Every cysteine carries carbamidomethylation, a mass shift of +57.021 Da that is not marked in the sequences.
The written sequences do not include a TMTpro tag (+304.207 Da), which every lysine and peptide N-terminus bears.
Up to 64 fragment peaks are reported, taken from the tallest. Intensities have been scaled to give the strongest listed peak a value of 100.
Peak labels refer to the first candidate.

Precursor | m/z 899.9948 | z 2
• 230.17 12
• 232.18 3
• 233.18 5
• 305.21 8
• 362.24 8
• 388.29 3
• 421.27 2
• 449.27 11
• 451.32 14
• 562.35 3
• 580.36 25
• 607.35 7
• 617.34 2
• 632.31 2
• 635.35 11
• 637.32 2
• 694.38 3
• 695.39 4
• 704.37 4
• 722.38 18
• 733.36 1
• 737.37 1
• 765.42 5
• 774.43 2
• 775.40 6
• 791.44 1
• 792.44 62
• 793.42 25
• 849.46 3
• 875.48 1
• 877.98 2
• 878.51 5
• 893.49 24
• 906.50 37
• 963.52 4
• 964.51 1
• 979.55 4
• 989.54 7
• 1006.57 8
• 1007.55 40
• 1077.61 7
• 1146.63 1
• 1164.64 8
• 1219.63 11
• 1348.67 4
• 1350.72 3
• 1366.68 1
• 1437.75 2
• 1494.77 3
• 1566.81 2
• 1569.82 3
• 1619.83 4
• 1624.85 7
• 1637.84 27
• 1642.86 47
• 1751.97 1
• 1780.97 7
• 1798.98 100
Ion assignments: whole tag at 305.21, b_1 at 362.24, a_2 at 421.27, b_2 at 449.27, y_1 at 451.32, y_2-H2O at 562.35, y_2 at 580.36, a_3 at 607.35, b_3-H2O at 617.34, b_3 at 635.35, a_4 at 694.38, y_3 at 695.39, b_4-H2O at 704.37, b_4 at 722.38, a_5 at 765.42, y_4-H2O at 774.43, b_5-H2O at 775.40, y_4 at 792.44, b_5 at 793.42, y_5-H2O at 875.48, a_6 at 878.51, y_5 at 893.49, b_6 at 906.50, a_7 at 979.55, b_7-H2O at 989.54, y_6 at 1006.57, b_7 at 1007.55, y_7 at 1077.61, y_8-H2O at 1146.63, y_8 at 1164.64, b_9 at 1219.63, b_10 at 1348.67, y_9 at 1350.72, y_10 at 1437.75, prec at 1798.98
Likeliest peptide: GSWSALTPDEK
Confidence: very strong
Modifications: only the fixed ones | Backbone bonds with an ion: 10 of 10 | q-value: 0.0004 | Protein match: Cytochrome c oxidase subunit 4 (LOC103060447, A0A9F2KVP4) | Measured neutral mass: 1797.975 Da | Residues the ladder does not order: none

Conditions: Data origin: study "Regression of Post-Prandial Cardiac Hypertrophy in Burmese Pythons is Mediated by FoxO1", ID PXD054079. Taxon: Python bivittatus. Experimental condition: material: heart ventricle tissue; mixed: pooled feeding timepoints (TMT multiplex). Proteins were subjected to digestion with trypsin. Instrument of acquisition: Q Exactive HF-X. Note that fragments of known charge are reported as if singly charged.